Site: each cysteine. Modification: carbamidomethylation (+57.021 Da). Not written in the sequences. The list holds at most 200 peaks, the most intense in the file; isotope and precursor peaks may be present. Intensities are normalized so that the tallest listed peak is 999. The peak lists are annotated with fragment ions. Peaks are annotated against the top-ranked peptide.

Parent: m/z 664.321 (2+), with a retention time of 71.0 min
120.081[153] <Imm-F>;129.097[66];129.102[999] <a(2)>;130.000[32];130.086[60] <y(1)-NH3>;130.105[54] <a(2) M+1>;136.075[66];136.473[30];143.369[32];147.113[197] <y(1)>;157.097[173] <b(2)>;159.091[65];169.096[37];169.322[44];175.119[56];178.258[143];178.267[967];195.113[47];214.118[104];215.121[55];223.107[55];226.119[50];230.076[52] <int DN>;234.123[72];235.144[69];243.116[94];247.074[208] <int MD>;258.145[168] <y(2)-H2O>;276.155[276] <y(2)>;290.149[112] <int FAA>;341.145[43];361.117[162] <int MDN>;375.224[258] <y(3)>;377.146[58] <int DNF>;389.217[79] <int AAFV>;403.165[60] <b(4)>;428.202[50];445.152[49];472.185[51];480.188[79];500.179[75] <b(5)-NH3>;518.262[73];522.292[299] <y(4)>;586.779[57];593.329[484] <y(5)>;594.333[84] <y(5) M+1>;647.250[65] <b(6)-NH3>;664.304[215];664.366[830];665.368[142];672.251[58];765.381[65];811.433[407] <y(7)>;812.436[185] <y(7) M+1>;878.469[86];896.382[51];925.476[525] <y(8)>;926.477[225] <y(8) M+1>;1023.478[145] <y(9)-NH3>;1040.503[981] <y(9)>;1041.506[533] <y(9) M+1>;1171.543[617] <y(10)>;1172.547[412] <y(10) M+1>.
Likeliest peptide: GVMDNFAAFVEK (high)
Mods: none
Chemical formula: C60H90N14O18S
Theoretical neutral mass: 1326.6278 Da
Protein match: Albumin (ALB, A0A096MVE5)
Location: 570-581
Measured neutral mass: 1326.627 Da
Order not shown by the fragments: G1-V2, F6-A7

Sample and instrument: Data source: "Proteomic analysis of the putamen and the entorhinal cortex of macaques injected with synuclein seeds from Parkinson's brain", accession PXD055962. Putamen and entorhinal cortex patches lysed in RIPA; 5 µg protein short SDS-PAGE, in-gel trypsin digestion, peptide extraction; label-free LC-MS/MS on Orbitrap Fusion Lumos. Recorded for this sample: organism: Papio (baboon). Cleavage enzyme: trypsin. Note that the data were acquired on Orbitrap Fusion Lumos with HCD fragmentation.